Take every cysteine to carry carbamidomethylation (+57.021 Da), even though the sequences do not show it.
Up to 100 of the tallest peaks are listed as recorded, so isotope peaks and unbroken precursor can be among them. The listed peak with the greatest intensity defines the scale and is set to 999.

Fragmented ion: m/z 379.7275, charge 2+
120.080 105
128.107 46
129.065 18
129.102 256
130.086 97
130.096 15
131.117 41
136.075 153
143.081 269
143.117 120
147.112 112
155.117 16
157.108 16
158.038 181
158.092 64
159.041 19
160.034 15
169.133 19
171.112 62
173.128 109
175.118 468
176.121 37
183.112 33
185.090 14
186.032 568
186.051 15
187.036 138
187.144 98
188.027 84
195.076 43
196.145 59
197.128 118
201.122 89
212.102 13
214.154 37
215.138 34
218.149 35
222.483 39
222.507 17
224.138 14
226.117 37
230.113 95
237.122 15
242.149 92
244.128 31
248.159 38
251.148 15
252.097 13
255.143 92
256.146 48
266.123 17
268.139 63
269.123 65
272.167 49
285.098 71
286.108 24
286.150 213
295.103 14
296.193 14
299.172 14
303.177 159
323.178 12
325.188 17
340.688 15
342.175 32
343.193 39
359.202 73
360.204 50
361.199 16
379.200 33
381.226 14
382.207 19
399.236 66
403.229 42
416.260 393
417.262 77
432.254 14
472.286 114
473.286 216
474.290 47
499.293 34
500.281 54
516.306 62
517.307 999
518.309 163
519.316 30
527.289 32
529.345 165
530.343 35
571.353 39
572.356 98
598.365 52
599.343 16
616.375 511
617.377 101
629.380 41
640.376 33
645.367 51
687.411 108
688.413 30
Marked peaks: {"175.12": "y1", "303.18": "y2", "416.26": "y3", "517.31": "y4", "616.38": "y5", "687.41": "y6", "143.08": "b2", "242.15": "b3", "343.19": "b4", "157.11": "y1-H2O", "158.09": "y1-NH3", "286.15": "y2-NH3", "399.24": "y3-NH3", "499.29": "y4-H2O", "500.28": "y4-NH3", "598.37": "y5-H2O", "599.34": "y5-NH3", "224.14": "b3-H2O", "325.19": "b4-H2O", "214.15": "a3", "143.12": "internal-AV-CO", "171.11": "internal-AV", "173.13": "internal-VT-CO", "183.11": "internal-VT-H2O", "187.14": "internal-TL-CO", "197.13": "internal-TL-H2O", "201.12": "internal-VT", "215.14": "internal-TL", "176.12": "y1 iso1", "417.26": "y3 iso1", "518.31": "y4 iso1", "519.32": "y4 iso2", "617.38": "y5 iso1", "688.41": "y6 iso1"}
Candidate: AAVTLQR (prob. 0.50); AAVTIQR (prob. 0.50)
Leucine and isoleucine cannot be told apart here.
Observed mass: 757.440 Da

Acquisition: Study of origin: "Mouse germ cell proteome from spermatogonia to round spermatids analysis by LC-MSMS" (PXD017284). Taxonomy: Mus musculus. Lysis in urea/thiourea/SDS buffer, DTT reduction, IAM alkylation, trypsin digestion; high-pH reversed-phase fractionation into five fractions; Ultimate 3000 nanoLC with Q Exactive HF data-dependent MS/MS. Recorded for this sample: material: male germ cells; fraction: fraction 3. Protein cleavage by trypsin. For these measurements the instrument was Q Exactive HF and fragmentation was done by HCD.